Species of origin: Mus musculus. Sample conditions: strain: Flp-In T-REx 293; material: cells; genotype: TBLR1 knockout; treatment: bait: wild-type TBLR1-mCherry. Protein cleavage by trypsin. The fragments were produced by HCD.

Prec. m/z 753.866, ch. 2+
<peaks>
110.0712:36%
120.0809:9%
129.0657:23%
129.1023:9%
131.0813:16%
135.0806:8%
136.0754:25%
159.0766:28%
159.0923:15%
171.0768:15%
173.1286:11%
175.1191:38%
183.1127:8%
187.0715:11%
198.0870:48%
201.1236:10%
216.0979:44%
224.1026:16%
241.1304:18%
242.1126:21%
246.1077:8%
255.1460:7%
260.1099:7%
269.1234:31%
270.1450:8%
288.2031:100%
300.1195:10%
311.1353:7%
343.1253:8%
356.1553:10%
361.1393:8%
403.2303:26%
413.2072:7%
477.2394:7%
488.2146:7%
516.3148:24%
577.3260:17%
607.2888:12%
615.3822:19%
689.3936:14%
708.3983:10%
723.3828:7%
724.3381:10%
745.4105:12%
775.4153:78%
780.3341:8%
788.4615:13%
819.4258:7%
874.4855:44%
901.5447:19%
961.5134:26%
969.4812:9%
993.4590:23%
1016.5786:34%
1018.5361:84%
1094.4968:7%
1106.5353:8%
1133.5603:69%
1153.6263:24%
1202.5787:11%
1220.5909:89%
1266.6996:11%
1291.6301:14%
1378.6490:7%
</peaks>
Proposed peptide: GASASDGSVC[Carbamidomethyl]VLDLR
Chance of being right: 99%
Next best: none close
Chemical formula: C60H103N19O24S
Bond coverage: 13 of 14
Neutral mass: 1505.717 Da
Cleavage: one end was not made by the enzyme
Stretches of unproven order: G1-A2
Fragment assignments: 129.07 (b2); 131.08 (internal AS-28); 159.08 (internal AS); 175.12 (y1); 198.09 (b3-18); 216.10 (b3); 246.11 (internal SAS); 269.12 (b4-18); 288.20 (y2); 356.16 (b5-18); 403.23 (y3); 488.21 (internal C[Carbamidomethyl]VLD); 516.31 (y4); 615.38 (y5); 775.42 (y6); 874.49 (y7); 961.51 (y8); 1018.54 (y9); 1133.56 (y10); 1202.58 (y11-18); 1220.59 (y11); 1291.63 (y12)